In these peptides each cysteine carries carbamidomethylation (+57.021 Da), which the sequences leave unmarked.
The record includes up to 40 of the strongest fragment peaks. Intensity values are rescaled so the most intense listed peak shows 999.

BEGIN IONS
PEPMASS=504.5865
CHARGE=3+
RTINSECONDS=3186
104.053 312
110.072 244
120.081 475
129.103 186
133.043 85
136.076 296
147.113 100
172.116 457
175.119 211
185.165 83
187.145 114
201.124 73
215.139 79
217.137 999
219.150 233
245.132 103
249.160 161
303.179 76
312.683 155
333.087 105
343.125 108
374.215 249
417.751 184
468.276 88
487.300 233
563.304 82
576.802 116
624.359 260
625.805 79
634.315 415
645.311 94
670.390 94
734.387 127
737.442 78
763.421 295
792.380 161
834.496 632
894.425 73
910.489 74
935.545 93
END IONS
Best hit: MLN(deam)GCTPLHLAAGR
Assignment confidence: 99%
Monoisotopic mass: 1510.7385 Da
Backbone bonds with an ion: 10 of 13
Protein: NF-kappa-B inhibitor epsilon (NFKBIE, O00221)
Location: 434-447
Species: Homo sapiens
Residues whose order the peaks leave open: M1-L2, G4-C5, A12-G13
Fragment ions: 217.14 a_2, 834.50 y_8, 634.32 y_12++, 104.05 Imm-M, 624.36 y_6, 374.22 y_4, 110.07 Imm-H, 487.30 y_5, 175.12 y_1, 417.75 y_8++, 312.68 y_6++, 576.80 y_11++, 333.09 internal N(deam)GC, 245.13 b_2, 935.55 y_9, 468.28 y_9++, 133.04 Imm-C(cam), 625.81 y_12-NH3++, 737.44 y_7, 303.18 y_3

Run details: Species: Homo sapiens. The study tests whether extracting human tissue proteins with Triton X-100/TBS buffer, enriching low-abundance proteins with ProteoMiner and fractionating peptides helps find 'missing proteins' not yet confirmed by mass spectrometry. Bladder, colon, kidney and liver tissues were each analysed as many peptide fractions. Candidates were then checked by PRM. Cleavage enzyme: trypsin. Fragmentation: HCD.